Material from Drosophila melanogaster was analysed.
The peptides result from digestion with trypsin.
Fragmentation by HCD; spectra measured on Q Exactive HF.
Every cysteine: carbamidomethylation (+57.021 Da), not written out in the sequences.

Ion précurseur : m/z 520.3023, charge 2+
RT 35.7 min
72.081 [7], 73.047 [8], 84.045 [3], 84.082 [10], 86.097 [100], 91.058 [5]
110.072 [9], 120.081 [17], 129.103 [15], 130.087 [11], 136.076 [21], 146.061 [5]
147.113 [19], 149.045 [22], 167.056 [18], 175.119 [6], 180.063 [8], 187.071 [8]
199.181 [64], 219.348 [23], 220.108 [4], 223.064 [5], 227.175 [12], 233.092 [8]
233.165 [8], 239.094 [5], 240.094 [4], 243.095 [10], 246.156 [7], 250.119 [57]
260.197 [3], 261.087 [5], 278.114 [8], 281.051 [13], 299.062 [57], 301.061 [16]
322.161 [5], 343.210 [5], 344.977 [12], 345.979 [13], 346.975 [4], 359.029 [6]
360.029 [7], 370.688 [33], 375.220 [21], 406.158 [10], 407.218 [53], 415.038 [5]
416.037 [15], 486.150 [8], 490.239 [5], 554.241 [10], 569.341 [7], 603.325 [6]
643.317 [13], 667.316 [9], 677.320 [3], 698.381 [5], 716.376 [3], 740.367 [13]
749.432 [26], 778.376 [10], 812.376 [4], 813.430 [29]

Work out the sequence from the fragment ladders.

The precursor at m/z 520.3023, charge 2+, has a neutral mass of 1038.590 Da.

From a start of water plus a proton (19.018), the y ions read from the C-terminal end:
y1 147.113: +128.095 = K
y2 260.197: +113.084 = L/I
y(n) 569.341: +309.144 = a gap that this step does not resolve
y(n) 716.376: +147.035 = M(+15.99)
y(n) 813.430: +97.054 = P
Delta mass, final y ion to intact peptide (MH+): 226.17 = maybe L/I + L/I

Sequence with mass gaps: <gap 226.17>PM(ox)<gap 309.144>LK. Any L could be I.

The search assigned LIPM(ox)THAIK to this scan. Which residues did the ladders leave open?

226.17 Da is LI, whose residues add up to 226.168.
309.144 Da is THA, whose residues add up to 309.144.
Total: 1038.590 Da calculated, 1038.590 Da from the precursor.

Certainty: almost certain
Ion assignments: 84.082 -> Imm-K-NH3, 86.097 -> Imm-L/I, 110.072 -> Imm-H, 129.103 -> y1-H2O, 130.087 -> y1-NH3, 147.113 -> y1, 199.181 -> a2, 227.175 -> b2, 260.197 -> y2, 375.220 -> y7-CH4SO++, 407.218 -> y7++, 554.241 -> internal PM(ox)THA, 569.341 -> y5, 716.376 -> y6, 749.432 -> y7-CH4SO, 813.430 -> y7